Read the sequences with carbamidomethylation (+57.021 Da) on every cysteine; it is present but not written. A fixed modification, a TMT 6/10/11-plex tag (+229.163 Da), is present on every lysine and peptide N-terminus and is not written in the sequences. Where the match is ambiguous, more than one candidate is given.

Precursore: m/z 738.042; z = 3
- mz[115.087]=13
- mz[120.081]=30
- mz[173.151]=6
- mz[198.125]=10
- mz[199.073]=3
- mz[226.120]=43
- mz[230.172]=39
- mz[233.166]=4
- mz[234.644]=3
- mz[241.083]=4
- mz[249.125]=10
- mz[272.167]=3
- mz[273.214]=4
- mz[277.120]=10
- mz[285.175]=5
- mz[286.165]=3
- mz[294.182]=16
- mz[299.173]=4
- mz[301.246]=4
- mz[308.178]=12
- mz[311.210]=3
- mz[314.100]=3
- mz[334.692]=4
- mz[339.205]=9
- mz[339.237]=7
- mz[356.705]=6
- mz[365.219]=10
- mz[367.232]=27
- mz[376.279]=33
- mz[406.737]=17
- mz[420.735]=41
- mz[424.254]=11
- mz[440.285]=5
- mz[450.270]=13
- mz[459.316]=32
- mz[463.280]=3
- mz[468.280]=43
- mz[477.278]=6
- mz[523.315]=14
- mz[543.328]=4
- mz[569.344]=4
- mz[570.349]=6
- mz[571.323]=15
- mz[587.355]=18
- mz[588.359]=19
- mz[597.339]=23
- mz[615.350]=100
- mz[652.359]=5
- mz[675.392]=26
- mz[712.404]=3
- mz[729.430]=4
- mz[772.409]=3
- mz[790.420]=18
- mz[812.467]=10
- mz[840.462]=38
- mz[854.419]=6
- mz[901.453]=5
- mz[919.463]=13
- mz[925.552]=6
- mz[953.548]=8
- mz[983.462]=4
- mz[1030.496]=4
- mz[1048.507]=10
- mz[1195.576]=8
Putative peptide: HTFPQIFEEDSEM(+15.99)K (99%)
Elemental formula: C93[13C]8H152N20[15N]2O31S
Theoretical neutral mass: 2211.0924 Da
Share of listed intensity explained: 81%
Bond coverage: 11 of 13
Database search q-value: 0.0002
Source protein: Glycolate oxidase iron-sulfur subunit (Dhaf_4517, B8FWM0)
Position in protein: 266-279
Order taken from the database: F7-E8, D10-S11
Annotation:
  120.081 imm. F
  198.125 internal PQ-28
  226.120 internal PQ
  230.172 whole tag
  234.644 b2^2
  249.125 internal TF
  277.120 internal FE
  299.173 b3-18^2
  308.178 b3^2
  339.205 internal PQI
  339.237 a1
  356.705 b4^2
  367.232 b1
  376.279 y1
  420.735 b5^2
  440.285 a2
  450.270 b2-18
  459.316 y2-64
  468.280 b2
  477.278 b6^2
  523.315 y2
  587.355 a3
  588.359 y3-64
  597.339 b3-18
  615.350 b3
  652.359 y3
  675.392 y4-64
  712.404 b4
  790.420 y5-64
  812.467 a5
  840.462 b5
  854.419 y5
  919.463 y6-64
  925.552 a6
  953.548 b6
  983.462 y6
  1048.507 y7-64
  1195.576 y8-64

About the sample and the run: Sample species: Desulfitobacterium hafniense DCB-2. Sample details: strain: DCB-2; material: cells; extract: OFF-Gel peptide fraction; fraction: 02. For digestion, trypsin was used. MS instrument: Orbitrap Fusion Lumos | fragmentation: HCD.